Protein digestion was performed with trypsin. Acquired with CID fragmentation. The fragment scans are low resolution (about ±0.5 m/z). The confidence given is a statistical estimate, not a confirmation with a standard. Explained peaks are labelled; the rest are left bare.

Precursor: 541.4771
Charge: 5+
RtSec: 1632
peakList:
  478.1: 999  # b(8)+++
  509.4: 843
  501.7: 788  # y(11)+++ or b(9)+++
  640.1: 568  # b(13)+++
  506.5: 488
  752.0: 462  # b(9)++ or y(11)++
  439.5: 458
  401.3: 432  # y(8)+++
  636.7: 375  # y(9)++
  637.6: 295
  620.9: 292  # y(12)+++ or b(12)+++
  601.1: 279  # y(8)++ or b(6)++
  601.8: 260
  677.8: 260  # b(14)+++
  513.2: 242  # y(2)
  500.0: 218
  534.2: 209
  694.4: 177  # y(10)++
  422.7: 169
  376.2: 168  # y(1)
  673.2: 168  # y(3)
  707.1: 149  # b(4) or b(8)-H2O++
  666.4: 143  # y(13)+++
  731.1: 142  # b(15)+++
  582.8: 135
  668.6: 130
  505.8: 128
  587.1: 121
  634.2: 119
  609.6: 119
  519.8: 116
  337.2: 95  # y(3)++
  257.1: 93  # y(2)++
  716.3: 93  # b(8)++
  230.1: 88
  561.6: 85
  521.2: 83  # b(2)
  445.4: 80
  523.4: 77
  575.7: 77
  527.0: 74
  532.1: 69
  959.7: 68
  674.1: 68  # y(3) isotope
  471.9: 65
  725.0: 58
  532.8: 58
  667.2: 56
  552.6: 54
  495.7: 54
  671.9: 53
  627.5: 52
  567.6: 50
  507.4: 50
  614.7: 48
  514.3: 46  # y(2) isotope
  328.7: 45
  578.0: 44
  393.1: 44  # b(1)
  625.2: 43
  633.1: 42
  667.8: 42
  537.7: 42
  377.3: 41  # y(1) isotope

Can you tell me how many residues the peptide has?
The peptide has 17 residues.

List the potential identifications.
[TMT6plex]-YQGEHK[TMT6plex]DDAPTC[Carbamidomethyl]GIC[Carbamidomethyl]HK[TMT6plex] (confident)

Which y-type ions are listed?
y1, y2, y3, y8, y9, y10 and y13.

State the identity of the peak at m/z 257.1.
The identity of the m/z 257.1 peak is y(2)++: the last 2 residues (HK), charge 2+.

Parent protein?
Regulating synaptic membrane exocytosis protein 1 (Rims1, Q99NE5), residues 128 to 144; the same sequence is also encoded elsewhere (other genes: 1).

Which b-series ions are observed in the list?
b1, b2, b8, b13, b14 and b15.